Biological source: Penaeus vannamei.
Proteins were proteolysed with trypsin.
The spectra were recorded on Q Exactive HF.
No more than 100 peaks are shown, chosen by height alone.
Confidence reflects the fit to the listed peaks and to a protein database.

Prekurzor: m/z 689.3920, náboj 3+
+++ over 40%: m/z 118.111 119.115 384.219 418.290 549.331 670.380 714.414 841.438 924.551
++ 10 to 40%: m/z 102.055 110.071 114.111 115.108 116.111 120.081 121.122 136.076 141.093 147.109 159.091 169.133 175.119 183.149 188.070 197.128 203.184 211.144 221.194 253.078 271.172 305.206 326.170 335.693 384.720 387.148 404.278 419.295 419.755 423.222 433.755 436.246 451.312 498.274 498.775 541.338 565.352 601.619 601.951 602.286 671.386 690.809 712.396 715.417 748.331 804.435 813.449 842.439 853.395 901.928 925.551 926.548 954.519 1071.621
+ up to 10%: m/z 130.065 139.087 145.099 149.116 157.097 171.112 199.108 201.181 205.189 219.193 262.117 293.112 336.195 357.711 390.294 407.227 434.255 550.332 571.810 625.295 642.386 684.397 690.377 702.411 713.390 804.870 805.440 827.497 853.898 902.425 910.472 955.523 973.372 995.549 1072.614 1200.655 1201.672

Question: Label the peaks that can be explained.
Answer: 175.119: y1; 714.414: y6; 357.711: y6(2+); 827.497: y7; 924.551: y8; 1071.621: y9; 1200.655: y10; 404.278: b1; 541.338: b2; 271.172: b2(2+); 670.380: b3; 335.693: b3(2+); 384.219: b4(2+); 433.755: b5(2+); 995.549: b6; 498.274: b6(2+); 571.810: b7(2+); 642.386: a3; 326.170: internal EPV; 102.055: imm. E; 110.071: imm. H; 114.111: reporter; 115.108: reporter; 116.111: reporter; 118.111: reporter; 119.115: reporter; 121.122: reporter; 336.195: b3(2+) M+1; 384.720: b4(2+) M+1; 434.255: b5(2+) M+1; 498.775: b6(2+) M+1; 671.386: b3 M+1; 715.417: y6 M+1; 925.551: y8 M+1; 926.548: y8 M+2

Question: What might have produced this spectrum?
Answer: [+304.2054]-VHEPVEFPLPTLVER
Confidence: 0.99
Competing matches: none in contention

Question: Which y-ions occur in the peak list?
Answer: y1, y6, y7, y8, y9 and y10.

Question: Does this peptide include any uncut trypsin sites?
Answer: No site was missed.

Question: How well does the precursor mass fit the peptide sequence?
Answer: The expected m/z is 689.3911, making the error +1.3 ppm.

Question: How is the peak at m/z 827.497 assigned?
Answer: The peak at m/z 827.497 belongs to y7, i.e. the last 7 residues (LPTLVER), charge 1+.